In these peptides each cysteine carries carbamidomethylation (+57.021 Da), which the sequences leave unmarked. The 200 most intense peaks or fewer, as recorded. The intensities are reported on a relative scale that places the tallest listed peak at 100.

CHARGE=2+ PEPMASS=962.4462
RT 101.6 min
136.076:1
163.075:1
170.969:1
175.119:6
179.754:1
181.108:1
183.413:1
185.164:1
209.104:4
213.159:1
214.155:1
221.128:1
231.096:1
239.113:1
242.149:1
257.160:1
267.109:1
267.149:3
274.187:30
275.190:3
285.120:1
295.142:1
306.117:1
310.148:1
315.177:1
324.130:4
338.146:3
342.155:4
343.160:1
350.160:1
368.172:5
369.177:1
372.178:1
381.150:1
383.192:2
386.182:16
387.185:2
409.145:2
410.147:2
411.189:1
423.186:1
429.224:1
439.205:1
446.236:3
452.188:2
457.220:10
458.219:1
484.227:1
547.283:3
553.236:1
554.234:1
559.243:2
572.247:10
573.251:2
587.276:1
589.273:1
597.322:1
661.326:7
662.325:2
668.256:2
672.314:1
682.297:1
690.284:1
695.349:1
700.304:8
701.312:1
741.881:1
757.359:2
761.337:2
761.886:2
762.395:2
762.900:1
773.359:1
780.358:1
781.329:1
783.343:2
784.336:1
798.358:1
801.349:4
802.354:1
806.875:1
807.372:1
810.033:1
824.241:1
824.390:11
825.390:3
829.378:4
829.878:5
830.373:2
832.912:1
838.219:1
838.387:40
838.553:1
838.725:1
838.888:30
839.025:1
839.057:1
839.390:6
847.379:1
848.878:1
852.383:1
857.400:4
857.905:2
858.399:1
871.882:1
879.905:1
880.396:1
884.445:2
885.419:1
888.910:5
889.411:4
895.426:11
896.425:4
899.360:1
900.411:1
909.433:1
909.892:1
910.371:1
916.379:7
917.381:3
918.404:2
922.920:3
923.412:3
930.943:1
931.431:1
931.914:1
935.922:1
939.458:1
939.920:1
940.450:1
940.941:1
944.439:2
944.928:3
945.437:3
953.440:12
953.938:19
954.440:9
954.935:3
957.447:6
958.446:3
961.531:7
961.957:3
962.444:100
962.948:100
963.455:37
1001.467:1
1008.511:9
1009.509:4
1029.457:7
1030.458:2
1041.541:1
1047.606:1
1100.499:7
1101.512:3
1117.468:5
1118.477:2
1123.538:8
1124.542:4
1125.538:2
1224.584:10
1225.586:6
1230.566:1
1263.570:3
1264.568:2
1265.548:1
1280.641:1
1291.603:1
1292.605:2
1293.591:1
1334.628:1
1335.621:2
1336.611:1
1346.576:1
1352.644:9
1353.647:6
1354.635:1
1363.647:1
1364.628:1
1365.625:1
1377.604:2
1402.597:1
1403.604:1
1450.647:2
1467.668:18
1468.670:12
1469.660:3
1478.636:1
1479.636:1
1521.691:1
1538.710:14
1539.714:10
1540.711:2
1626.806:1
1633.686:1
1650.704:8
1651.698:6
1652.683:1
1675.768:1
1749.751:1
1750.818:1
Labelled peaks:
175.12  y1
274.19  y2
446.24  y4
547.28  y5
661.33  y6
824.39  y7
895.43  y8
1008.51  y9
1123.54  y10
1224.58  y11
1352.64  y12
1467.67  y13
1538.71  y14
1675.77  y15
838.39  y15 2+
888.91  y16 2+
386.18  b3
457.22  b4
572.25  b5
700.30  b6
801.35  b7
916.38  b8
1029.46  b9
1100.50  b10
1263.57  b11
1377.60  b12
1650.70  b15
257.16  y2-NH3
1334.63  y12-H2O
1335.62  y12-NH3
1450.65  y13-NH3
1521.69  y14-NH3
829.38  y15-H2O 2+
829.88  y15-NH3 2+
879.91  y16-H2O 2+
880.40  y16-NH3 2+
368.17  b3-H2O
439.21  b4-H2O
554.23  b5-H2O
682.30  b6-H2O
783.34  b7-H2O
899.36  b8-NH3
1633.69  b15-NH3
221.13  a2
429.22  a4
672.31  a6
773.36  a7
1001.47  a9
953.44  p-H2O 2+
953.94  p-NH3 2+
962.44  p 2+
181.11  int(HA-CO)
209.10  int(HA)
239.11  int(TH)
310.15  int(THA)
324.13  int(HAD)
452.19  int(HADQ)
136.08  Y immonium
275.19  y2 isotope
369.18  b3-H2O isotope
387.19  b3 isotope
458.22  b4 isotope
573.25  b5 isotope
662.33  y6 isotope
701.31  b6 isotope
802.35  b7 isotope
825.39  y7 isotope
830.37  y15-NH3 2+ isotope
838.89  y15 2+ isotope
839.39  y15 2+ 2nd isotope
889.41  y16 2+ isotope
896.43  y8 isotope
917.38  b8 isotope
954.44  p-NH3 2+ isotope
954.94  p-NH3 2+ 2nd isotope
962.95  p 2+ isotope
963.46  p 2+ 2nd isotope
1009.51  y9 isotope
1030.46  b9 isotope
1101.51  b10 isotope
1124.54  y10 isotope
1125.54  y10 2nd isotope
1225.59  y11 isotope
1264.57  b11 isotope
1353.65  y12 isotope
1468.67  y13 isotope
1539.71  y14 isotope
1540.71  y14 2nd isotope
1651.70  b15 isotope
Proposed peptide: FTHADQTDLAYNTGDVR [99%]
Molecular formula: C82H122N24O30 | Precursor mass error: +1.0 ppm | Matched intensity: 84% | Backbone bonds with an ion: 15 of 16 | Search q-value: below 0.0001 | Stretches of unproven order: G14-D15

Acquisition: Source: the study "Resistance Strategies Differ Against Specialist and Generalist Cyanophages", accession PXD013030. Recorded for this sample: organism: Synechococcus; treatment: cyanophage infection. Peptides were produced with trypsin as the protease. For these measurements the instrument was Q Exactive and fragmentation was done by HCD.